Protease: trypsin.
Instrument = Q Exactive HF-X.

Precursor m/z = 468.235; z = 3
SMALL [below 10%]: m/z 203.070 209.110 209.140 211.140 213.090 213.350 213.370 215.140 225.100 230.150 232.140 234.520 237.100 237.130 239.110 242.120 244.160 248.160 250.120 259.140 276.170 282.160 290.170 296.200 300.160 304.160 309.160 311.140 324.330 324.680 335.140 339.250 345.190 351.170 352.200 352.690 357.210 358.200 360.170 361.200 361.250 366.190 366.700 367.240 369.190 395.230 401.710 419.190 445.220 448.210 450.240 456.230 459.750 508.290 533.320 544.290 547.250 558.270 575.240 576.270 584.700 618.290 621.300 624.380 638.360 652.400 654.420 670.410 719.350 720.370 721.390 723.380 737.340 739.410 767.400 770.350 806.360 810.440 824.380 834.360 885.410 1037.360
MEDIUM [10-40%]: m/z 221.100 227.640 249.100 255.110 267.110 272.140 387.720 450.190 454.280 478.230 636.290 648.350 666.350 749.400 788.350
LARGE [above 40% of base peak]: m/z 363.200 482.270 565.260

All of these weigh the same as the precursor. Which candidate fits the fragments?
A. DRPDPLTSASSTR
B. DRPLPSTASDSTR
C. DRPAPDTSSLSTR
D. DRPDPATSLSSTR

Choice B (DRPLPSTASDSTR). b and y ions with a match: 4 for A, 13 for B, 5 for C and 5 for D.

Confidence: secure, 99%
Fragment annotation: 255.110 [b2-17], 259.140 [y2-17], 272.140 [b2], 276.170 [y2], 290.170 [b5^2], 324.680 [b6-18^2], 345.190 [y3-18], 360.170 [y7-18^2], 363.200 [y3], 369.190 [b3], 395.230 [int(PLPS)], 454.280 [a4], 478.230 [y4], 482.270 [b4], 547.250 [y5-18], 565.260 [y5], 618.290 [y6-18], 636.290 [y6], 638.360 [a6], 648.350 [b6-18], 666.350 [b6], 737.340 [y7], 739.410 [a7], 749.400 [b7-18], 767.400 [b7], 806.360 [y8-18], 824.380 [y8]